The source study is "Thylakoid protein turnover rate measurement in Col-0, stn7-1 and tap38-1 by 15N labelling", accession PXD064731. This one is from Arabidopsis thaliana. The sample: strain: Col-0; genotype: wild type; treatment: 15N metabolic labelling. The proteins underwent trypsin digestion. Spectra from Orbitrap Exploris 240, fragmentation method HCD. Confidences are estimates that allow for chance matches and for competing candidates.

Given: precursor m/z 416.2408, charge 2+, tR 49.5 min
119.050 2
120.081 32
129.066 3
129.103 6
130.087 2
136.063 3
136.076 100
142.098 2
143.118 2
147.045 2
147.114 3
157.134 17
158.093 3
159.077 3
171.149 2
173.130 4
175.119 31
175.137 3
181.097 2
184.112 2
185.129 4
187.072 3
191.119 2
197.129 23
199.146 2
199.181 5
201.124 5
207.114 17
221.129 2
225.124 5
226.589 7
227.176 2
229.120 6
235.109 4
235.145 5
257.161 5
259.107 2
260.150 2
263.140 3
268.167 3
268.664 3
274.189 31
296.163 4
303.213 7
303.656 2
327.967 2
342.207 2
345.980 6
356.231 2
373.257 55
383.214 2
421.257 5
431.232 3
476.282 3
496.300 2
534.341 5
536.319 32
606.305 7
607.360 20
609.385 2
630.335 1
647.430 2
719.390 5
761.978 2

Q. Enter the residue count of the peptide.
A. 7 residues in total.

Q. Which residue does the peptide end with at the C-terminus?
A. R, arginine.

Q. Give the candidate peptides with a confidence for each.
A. (pyro)-QLAYVVR
Confidence in the match: almost certain, 98%
Not ruled out: nothing close

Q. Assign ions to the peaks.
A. 136.08 (imm(Y)) | 157.13 (internal LA-CO) | 158.09 (y(1)-NH3) | 171.15 (internal VV-CO) | 175.12 (y(1)) | 185.13 (internal LA) | 197.13 (a(2)) | 199.15 (internal VV) | 207.11 (b(2)-H2O) | 225.12 (b(2)) | 235.11 (internal AY) | 235.15 (internal YV-CO) | 257.16 (y(2)-NH3) | 260.15 (y(4)-NH3++) | 263.14 (internal YV) | 268.17 (a(3)) | 268.66 (y(4)++) | 274.19 (y(2)) | 296.16 (b(3)) | 356.23 (y(3)-NH3) | 373.26 (y(3)) | 536.32 (y(4)) | 607.36 (y(5))

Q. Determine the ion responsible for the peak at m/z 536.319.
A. At m/z 536.319 the ion is y(4), which denotes the last 4 residues (YVVR), charge 1+.